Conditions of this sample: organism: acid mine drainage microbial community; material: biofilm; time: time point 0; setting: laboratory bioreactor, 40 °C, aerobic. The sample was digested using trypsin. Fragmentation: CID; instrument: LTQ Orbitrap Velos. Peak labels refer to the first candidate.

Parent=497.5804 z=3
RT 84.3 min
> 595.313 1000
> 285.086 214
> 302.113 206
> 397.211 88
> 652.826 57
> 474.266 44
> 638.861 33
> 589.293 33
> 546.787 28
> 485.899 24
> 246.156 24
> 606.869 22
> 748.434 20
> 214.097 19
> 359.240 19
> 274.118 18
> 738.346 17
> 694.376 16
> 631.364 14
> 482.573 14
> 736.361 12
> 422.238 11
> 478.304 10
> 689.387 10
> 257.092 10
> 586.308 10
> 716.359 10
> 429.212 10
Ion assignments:
  246.156 y2 +AR
  359.240 y3 +L
  474.266 y4 +D
  589.293 y5 +D
  736.361 y6 +F
  546.787 y9++ +VKE
  595.313 y10++ +P
  397.211 y10+++
  652.826 y11++ +D
  302.113 b2 +WD
  586.308 y10-H2O++
  738.346 b6-NH3
  274.118 a2
  716.359 int PVKEFD
ID: WDPVKEFDDLAR [secure, 99%]
Mods: none; Chemical formula: C68H99N17O21; Matched intensity: 79%; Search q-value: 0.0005; Neutral mass: 1489.719 Da; Residues the ladder does not order: V4-E6, A11-R12